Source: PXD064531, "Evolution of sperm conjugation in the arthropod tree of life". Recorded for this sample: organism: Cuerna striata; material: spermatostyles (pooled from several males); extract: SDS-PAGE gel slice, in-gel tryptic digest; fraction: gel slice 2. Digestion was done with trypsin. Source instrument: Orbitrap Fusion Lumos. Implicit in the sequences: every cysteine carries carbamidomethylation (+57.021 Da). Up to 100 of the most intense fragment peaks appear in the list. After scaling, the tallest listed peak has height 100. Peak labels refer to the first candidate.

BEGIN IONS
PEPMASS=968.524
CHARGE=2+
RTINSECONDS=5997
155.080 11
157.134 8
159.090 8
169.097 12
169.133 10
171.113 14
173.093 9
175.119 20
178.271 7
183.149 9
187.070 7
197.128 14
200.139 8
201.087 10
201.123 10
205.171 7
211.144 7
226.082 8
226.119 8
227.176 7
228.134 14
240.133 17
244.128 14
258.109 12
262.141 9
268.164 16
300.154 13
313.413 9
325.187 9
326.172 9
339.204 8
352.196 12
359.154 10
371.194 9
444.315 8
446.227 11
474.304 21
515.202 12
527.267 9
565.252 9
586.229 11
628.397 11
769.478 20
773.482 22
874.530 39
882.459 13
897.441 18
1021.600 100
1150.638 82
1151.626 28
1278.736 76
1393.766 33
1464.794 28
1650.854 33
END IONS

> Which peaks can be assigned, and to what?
[(175.119, "y1 +R"), (474.304, "y4 +SLV"), (773.482, "y7 +SIV"), (874.530, "y8 +T"), (1021.600, "y9 +F"), (1150.638, "y10 +E"), (1278.736, "y11 +K"), (1393.766, "y12 +D"), (1464.794, "y13 +A"), (1650.854, "y15 +GE"), (173.093, "b2 +AT"), (155.080, "b2-18"), (268.164, "b3-18"), (325.187, "b4-18"), (897.441, "b9-18"), (171.113, "int LG"), (187.070, "int GE"), (201.087, "int EA"), (201.123, "int SI"), (244.128, "int DK"), (258.109, "int GEA"), (300.154, "int LGE"), (371.194, "int LGEA")]

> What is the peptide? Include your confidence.
ATLGEADKEFTSIVSLVR
Confidence in the match: 99%

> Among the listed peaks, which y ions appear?
y1, y4, y7, y8, y9, y10, y11, y12, y13 and y15.

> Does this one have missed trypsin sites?
1, C-terminal to K8.

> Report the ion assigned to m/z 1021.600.
Identity of m/z 1021.600: y9 - the last 9 residues (FTSIVSLVR), charge 1+.